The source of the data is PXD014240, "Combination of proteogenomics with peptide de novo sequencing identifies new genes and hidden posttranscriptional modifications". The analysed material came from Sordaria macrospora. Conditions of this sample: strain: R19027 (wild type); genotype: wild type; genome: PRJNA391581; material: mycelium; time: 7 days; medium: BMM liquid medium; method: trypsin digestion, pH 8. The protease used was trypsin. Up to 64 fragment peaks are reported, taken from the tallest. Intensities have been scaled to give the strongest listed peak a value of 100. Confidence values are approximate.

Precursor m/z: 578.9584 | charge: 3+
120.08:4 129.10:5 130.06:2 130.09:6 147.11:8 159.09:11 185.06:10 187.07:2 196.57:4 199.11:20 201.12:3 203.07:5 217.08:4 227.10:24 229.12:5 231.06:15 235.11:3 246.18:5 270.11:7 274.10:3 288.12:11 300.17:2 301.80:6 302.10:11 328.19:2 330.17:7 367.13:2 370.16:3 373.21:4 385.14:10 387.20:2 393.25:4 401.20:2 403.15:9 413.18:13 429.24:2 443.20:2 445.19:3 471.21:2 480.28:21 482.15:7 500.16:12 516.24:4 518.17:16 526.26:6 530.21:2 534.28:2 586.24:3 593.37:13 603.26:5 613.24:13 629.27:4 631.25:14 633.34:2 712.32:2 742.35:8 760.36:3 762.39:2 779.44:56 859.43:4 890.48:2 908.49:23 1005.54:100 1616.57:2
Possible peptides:
  DDATDLVPEWLSFVK (99%)
Mods: none; Elemental formula: C80H119N17O26; Error: +1.2 ppm; Protein match: Histidine kinase/HSP90-like ATPase domain-containing protein (SMACR_04445, A0A8S8ZWW4); Protein positions: 351-365; Taxon: Sordaria macrospora; Neutral mass: 1733.853 Da; Termini: one end was not made by the enzyme; Stretches of unproven order: none
Fragment ions:
147.11  y(1)
246.18  y(2)
393.25  y(3)
480.28  y(4)
593.37  y(5)
779.44  y(6)
908.49  y(7)
1005.54  y(8)
231.06  b(2)
302.10  b(3)
403.15  b(4)
518.17  b(5)
631.25  b(6)
129.10  y(1)-18
130.09  y(1)-17
890.48  y(7)-18
385.14  b(4)-18
500.16  b(5)-18
712.32  b(7)-18
203.07  a(2)
274.10  a(3)
603.26  a(6)
187.07  internal-DA
199.11  internal-PE-28
201.12  internal-LS
217.08  internal-TD
227.10  internal-PE
229.12  internal-DL
235.11  internal-SF
270.11  internal-DAT-18
288.12  internal-DAT
300.17  internal-WL
328.19  internal-DLV
330.17  internal-TDL
401.20  internal-ATDL
413.18  internal-PEW
120.08  immonium F
159.09  immonium W